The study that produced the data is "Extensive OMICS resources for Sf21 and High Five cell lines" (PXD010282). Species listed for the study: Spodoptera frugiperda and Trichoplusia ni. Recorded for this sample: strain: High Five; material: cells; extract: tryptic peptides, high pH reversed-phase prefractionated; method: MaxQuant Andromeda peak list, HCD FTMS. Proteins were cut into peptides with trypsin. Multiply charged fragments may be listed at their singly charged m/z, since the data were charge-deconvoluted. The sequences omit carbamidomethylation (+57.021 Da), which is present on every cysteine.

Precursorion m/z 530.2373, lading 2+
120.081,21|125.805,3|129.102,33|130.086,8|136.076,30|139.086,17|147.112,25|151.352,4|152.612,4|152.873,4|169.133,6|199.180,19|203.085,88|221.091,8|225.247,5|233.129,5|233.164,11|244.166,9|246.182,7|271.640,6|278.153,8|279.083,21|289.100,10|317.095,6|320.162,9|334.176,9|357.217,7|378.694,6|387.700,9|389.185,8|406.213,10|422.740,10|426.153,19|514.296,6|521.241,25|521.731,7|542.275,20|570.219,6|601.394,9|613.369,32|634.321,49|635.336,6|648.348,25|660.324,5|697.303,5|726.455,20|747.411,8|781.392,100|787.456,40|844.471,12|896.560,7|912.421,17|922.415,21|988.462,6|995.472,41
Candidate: M(+15.99)MFLDQMK
Match probability: 90%
Alternatives: MM(+15.99)FLDQMK (10%)
The fragments leave the site open.
PTMs: oxidation on M1 | Molecular formula: C45H74N10O13S3 | Intensity explained: 38% | Cleavages seen: 7 of 7 | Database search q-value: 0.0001 | Neutral mass: 1058.460 Da
Peaks accounted for (best match):
781.392  y6
634.321  y5
129.102  y1-H2O
521.241  y4
147.112  y1
279.083  b2
120.081  imm(F)
426.153  b3
912.421  y7
406.213  y3
278.153  y2
130.086  y1-NH3
389.185  y3-NH3
521.731  precursor-NH3²⁺